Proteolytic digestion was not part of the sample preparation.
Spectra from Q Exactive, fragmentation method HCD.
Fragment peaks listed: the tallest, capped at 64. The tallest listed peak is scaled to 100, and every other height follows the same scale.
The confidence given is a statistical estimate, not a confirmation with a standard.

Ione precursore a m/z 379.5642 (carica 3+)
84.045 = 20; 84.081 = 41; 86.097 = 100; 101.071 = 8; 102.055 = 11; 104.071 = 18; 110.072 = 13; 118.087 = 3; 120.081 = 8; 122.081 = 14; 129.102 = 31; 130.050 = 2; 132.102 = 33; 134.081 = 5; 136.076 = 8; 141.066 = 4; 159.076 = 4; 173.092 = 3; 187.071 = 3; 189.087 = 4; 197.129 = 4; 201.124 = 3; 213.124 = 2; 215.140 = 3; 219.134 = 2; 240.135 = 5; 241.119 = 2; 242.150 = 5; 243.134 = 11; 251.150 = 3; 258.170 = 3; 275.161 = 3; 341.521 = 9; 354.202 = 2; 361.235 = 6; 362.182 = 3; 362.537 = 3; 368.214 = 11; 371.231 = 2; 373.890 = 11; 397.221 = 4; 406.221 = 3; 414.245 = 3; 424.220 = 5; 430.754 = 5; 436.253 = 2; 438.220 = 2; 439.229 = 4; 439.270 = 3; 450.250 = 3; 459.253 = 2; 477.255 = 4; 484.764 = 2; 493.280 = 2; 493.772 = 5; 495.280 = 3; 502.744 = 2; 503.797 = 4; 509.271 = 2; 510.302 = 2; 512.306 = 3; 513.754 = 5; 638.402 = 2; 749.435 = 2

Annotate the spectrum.
y1 132.102
y3 397.221
y4 510.302
y5 638.402
b3 371.231
b7++ 439.270
y2-H2O 242.150
y2-NH3 243.134
y4-NH3 493.280
y6-NH3 749.435
b2-H2O 240.135
b2-NH3 241.119
b3-NH3 354.202
b7-NH3++ 430.754
parent-NH3+++ 373.890
internal IH 251.150
Imm-E-H2O 84.045
Imm-K-NH3 84.081
Imm-L/I 86.097
Imm-Q 101.071
Imm-E 102.055
Imm-H 110.072

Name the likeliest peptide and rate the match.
{"KELQKIHQL": "99%"}

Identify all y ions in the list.
y1, y3, y4 and y5.